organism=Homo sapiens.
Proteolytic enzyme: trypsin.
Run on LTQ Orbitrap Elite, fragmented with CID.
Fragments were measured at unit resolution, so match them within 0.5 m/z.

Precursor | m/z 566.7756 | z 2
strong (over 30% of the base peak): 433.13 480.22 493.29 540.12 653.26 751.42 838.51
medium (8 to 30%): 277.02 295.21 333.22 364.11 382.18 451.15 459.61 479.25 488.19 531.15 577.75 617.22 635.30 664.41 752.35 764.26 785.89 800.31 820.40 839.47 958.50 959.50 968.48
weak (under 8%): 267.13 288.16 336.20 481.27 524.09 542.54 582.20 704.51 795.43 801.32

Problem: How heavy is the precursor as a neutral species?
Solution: First m/z − 1.00728, then × 2: 1131.537 Da.

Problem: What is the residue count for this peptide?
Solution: Residues: 9.

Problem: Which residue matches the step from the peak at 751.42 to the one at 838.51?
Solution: Gap 87.09: serine (S), residue mass 87.03.

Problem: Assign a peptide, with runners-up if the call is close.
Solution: (+27.99)-EHSSLAFWK (high)

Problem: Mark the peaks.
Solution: y2 333.22, y3 480.22, y5 664.41, y6 751.42, y7 838.51, y8 2+ 488.19, b2 295.21, b3 382.18, b5 582.20, b6 653.26, b7 800.31, y7-H2O 820.40, y8-H2O 2+ 479.25, b2-H2O 277.02, b3-H2O 364.11, b4-H2O 451.15, b6-H2O 635.30, b8-H2O 968.48, a2 267.13, y8-NH3 or a8 958.50, y3 13C 481.27, y6 13C 752.35, b7 13C 801.32, y7 13C 839.47

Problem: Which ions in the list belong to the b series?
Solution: b2, b3, b5, b6 and b7.